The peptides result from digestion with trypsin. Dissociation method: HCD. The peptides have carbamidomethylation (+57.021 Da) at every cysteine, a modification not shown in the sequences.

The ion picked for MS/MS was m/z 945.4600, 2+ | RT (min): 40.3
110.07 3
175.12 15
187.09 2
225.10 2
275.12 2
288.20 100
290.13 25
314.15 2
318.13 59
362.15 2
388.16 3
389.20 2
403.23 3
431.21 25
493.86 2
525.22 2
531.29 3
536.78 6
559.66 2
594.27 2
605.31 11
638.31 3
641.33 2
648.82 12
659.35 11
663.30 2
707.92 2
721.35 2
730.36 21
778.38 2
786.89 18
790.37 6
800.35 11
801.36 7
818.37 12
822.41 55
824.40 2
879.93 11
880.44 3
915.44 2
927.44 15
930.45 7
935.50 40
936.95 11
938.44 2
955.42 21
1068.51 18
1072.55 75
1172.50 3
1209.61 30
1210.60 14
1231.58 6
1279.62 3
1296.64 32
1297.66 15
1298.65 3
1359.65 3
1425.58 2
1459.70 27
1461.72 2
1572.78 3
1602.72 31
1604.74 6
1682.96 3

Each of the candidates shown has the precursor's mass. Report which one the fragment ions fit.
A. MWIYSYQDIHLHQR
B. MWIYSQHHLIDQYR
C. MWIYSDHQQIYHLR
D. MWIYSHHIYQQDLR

Candidate D, MWIYSHHIYQQDLR. Matched b and y fragment ions: 13 for A, 13 for B, 15 for C and 27 for D.

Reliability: confident, 99%
Ion assignments:
m/z 175.12: y1 +R
m/z 288.20: y2 +L
m/z 403.23: y3 +D
m/z 531.29: y4 +Q
m/z 659.35: y5 +Q
m/z 822.41: y6 +Y
m/z 935.50: y7 +I
m/z 1072.55: y8 +H
m/z 536.78: y8++
m/z 1209.61: y9 +H
m/z 605.31: y9++
m/z 1296.64: y10 +S
m/z 648.82: y10++
m/z 1459.70: y11 +Y
m/z 730.36: y11++
m/z 1572.78: y12 +I
m/z 786.89: y12++
m/z 879.93: y13++ +W
m/z 318.13: b2 +MW
m/z 431.21: b3 +I
m/z 594.27: b4 +Y
m/z 818.37: b6 +SH
m/z 955.42: b7 +H
m/z 1068.51: b8 +I
m/z 1231.58: b9 +Y
m/z 1359.65: b10 +Q
m/z 1602.72: b12 +QD
m/z 641.33: y5-H2O
m/z 1279.62: y10-NH3
m/z 721.35: y11-H2O++
m/z 778.38: y12-NH3++
m/z 663.30: b5-H2O
m/z 800.35: b6-H2O
m/z 290.13: a2
m/z 790.37: a6
m/z 936.95: precursor-NH3++
m/z 225.10: int SH
m/z 275.12: int HH
m/z 362.15: int SHH
m/z 388.16: int YSH
m/z 110.07: immonium H